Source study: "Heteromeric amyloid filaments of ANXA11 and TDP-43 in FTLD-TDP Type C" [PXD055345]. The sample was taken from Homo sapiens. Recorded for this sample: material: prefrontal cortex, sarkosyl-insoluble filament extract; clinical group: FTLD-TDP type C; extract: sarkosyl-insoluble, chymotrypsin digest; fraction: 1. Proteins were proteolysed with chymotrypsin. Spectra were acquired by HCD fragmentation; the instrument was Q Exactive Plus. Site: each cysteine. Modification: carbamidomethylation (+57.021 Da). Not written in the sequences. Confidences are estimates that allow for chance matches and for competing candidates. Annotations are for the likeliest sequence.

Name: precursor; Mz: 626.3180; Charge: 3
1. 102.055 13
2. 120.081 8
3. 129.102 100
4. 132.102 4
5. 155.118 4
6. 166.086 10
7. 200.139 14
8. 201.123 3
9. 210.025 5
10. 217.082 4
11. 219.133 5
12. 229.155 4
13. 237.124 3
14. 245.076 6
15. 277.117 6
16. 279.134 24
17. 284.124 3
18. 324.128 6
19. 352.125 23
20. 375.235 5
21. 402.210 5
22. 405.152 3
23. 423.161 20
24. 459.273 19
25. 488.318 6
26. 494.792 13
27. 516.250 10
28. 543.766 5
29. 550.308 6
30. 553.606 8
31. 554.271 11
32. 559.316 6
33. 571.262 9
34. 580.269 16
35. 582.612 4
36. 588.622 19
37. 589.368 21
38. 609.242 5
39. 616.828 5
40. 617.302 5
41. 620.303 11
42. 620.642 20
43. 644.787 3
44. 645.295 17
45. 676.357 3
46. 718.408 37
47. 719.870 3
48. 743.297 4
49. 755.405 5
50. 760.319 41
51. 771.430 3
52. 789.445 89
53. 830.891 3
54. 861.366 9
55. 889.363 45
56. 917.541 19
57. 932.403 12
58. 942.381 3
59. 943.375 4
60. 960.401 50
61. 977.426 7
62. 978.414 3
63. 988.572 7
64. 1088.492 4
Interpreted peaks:
102.055	imm. E
132.102	y1
200.139	internal AK
201.123	y2-H2O
217.082	internal ED-CO
219.133	y2
245.076	internal ED
375.235	y3
402.210	b4
459.273	y8 2+
488.318	y4
494.792	y9 2+
516.250	b5
550.308	y10-H2O 2+
559.316	y10 2+
571.262	b11-H2O 2+
580.269	b11 2+
589.368	y5
616.828	y11 2+
617.302	a6
620.642	prec-NH3 3+
644.787	b12 2+
645.295	b6
718.408	y6
743.297	b7-NH3
760.319	b7
771.430	y7-H2O
789.445	y7
861.366	a8
889.363	b8
917.541	y8
932.403	a9
942.381	b9-H2O
943.375	b9-NH3
960.401	b9
988.572	y9
1088.492	b10
Ranked matches:
1. RSSANEDEAKAETIRSL - near certain, 99%
PTMs: none | Calculated mass: 1875.9286 Da | Precursor mass error: +1.9 ppm | Explained intensity: 64% | Bond coverage: 13 of 16 | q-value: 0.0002 | Source protein: Synapsin-2 (SYN2, Q92777) | Observed mass: 1875.932 Da | Order not shown by the fragments: R1-A4